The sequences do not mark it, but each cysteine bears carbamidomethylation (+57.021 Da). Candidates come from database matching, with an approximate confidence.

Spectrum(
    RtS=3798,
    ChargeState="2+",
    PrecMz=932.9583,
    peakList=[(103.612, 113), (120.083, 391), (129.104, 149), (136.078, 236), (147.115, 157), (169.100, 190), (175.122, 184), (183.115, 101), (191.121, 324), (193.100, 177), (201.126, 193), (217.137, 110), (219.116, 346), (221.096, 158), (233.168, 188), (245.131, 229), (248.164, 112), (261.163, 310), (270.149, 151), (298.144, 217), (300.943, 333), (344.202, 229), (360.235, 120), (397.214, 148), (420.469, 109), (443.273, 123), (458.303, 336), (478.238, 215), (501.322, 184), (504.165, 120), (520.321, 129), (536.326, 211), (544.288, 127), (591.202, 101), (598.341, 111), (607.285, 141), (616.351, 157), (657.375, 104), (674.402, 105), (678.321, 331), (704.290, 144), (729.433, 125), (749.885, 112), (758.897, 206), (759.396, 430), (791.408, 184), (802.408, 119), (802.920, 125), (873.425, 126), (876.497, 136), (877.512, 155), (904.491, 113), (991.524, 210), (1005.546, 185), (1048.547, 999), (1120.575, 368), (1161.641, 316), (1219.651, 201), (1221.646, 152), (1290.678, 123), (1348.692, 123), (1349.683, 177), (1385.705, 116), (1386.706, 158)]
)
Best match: ISSGDDEIGSLIAEAMEK [very high]
Mods: none | Elemental formula: C77H129N19O32S | Calculated monoisotopic mass: 1863.8772 Da | Error: +13.3 ppm | Share of listed intensity explained: 28% | Bond coverage: 11 of 17
Interpreted peaks: 1048.547 (y10) | 678.321 (y6) | 1161.641 (y11) | 478.238 (y4) | 991.524 (y9) | 201.126 (b2) | 791.408 (y7) | 147.115 (y1) | 270.149 (b3-H2O) | 129.104 (y1-H2O) | 704.290 (b7) | 607.285 (y5) | 1290.678 (y12) | 904.491 (y8) | 183.115 (b2-H2O)

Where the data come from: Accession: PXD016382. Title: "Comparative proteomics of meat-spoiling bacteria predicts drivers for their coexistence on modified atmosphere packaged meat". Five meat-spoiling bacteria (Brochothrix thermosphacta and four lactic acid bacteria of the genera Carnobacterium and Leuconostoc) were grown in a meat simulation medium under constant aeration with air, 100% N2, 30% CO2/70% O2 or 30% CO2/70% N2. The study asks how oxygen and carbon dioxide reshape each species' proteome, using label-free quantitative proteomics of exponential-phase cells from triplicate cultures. Experimental condition: material: bacterial cells; medium: meat simulation medium; time: exponential growth phase. The sample was digested using trypsin. For these measurements the instrument was Q Exactive HF-X and fragmentation was done by HCD.